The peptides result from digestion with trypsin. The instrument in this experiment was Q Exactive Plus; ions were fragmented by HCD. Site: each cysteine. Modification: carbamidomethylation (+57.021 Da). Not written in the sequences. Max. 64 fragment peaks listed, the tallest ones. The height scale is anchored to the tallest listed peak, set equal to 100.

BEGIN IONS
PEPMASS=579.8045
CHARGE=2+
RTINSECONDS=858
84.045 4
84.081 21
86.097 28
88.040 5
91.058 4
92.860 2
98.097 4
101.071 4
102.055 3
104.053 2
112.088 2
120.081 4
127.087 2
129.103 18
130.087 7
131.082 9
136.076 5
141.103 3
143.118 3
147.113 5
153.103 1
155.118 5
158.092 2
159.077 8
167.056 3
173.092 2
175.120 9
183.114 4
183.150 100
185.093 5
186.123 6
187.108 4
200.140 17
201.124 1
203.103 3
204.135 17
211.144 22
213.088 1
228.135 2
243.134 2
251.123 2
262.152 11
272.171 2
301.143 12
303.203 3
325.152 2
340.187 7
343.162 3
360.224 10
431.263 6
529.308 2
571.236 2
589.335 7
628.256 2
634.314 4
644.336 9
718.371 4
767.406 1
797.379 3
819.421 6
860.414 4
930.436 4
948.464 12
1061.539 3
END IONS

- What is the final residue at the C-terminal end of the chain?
  K (lysine).

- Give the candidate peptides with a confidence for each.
  PIETEGTAGVGK
Match confidence: 0.99
Other candidates: none close

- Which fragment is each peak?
  147.113 [y1 +K], 204.135 [y2 +G], 303.203 [y3 +V], 360.224 [y4 +G], 431.263 [y5 +A], 589.335 [y7 +GT], 718.371 [y8 +E], 819.421 [y9 +T], 948.464 [y10 +E], 1061.539 [y11 +I], 211.144 [b2 +PI], 340.187 [b3 +E], 129.103 [y1-H2O], 130.087 [y1-NH3], 186.123 [y2-H2O], 187.108 [y2-NH3], 183.150 [a2], 131.082 [internal-GT-CO], 159.077 [internal-GT], 173.092 [internal-TA], 228.135 [internal-AGV], 243.134 [internal-IE], 84.045 [imm(E-H2O)], 84.081 [imm(K-NH3)], 86.097 [imm(L/I)], 102.055 [imm(E)]

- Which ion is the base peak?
  The peak at m/z 183.150 belongs to a2, i.e. the first 2 residues (PI), charge 1+, minus CO.

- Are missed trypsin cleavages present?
  There are none.

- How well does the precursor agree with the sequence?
  The m/z should be 579.8037 in theory, so the error is +1.4 ppm.